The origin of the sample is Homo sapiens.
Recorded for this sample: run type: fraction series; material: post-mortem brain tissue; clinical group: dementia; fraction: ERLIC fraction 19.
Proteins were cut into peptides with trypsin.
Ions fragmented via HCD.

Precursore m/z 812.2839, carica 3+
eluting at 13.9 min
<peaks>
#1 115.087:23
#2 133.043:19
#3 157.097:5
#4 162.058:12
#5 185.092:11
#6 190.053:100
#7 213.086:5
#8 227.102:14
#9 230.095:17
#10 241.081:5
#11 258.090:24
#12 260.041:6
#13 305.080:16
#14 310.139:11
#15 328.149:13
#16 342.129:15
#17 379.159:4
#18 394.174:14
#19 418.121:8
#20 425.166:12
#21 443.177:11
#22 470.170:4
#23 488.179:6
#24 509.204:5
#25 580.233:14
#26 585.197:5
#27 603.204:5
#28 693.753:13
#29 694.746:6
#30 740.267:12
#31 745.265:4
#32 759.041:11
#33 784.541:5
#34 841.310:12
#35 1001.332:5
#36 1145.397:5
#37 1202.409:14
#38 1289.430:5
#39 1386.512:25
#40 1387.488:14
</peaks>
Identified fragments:
133.043 → Imm-C(cam)
157.097 → int. PS-28
162.058 → a1
185.092 → int. PS
190.053 → b1
213.086 → int. DP
227.102 → int. PE
230.095 → int. C(+57.02)P-28
241.081 → b2-64
258.090 → int. C(+57.02)P
305.080 → b2
310.139 → int. PET-18
328.149 → int. PET
342.129 → int. DPE
394.174 → y3
418.121 → int. C(+57.02)PC(+57.02)
443.177 → int. DPET
488.179 → int. PETC(+57.02)
509.204 → y4
580.233 → y5
693.753 → y13^2
740.267 → y6
745.265 → int. PETC(+57.02)PC(+57.02)
841.310 → y7
1001.332 → y8
1145.397 → y10
1202.409 → y11
1289.430 → y12
1386.512 → y13
Top hit: (+42.01)-M(+15.99)DPETC(+57.02)PC(+57.02)PSGGSC(+57.02)TC(+57.02)ADSC(+57.02)K [99%]
Matched intensity: 82%
From protein: Metallothionein-3 (MT3, P25713)
Precursor neutral mass: 2433.830 Da
Residues whose order the peaks leave open: P3-C8, G12-S13, S19-K21